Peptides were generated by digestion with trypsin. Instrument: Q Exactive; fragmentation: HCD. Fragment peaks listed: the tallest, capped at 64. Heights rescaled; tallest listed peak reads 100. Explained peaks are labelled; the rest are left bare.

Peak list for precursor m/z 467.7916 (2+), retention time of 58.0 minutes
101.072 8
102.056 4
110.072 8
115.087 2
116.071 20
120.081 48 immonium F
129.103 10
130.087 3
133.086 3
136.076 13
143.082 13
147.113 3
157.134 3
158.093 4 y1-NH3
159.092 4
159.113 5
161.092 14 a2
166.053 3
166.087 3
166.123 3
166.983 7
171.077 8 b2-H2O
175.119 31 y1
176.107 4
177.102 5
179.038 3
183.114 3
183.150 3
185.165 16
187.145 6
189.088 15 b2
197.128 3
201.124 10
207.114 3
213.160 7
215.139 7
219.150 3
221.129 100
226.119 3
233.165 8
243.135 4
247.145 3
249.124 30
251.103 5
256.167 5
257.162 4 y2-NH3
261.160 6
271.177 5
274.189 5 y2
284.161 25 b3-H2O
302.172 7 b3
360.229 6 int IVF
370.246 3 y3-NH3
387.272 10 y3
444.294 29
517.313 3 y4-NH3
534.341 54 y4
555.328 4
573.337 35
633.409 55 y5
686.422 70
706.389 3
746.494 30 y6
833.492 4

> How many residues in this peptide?
It contains 8 residues.

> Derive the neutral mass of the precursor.
933.569 Da. Working: subtract the proton mass 1.00728 from the m/z, then multiply by 2.

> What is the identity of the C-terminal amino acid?
It is arginine (R).

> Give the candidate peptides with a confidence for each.
STIVFLVR - 99%

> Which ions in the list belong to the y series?
y1, y2, y3, y4, y5 and y6.

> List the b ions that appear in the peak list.
b2 and b3.

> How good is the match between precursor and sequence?
Taking 467.7897 as the calculated m/z, the error equals +4.2 ppm.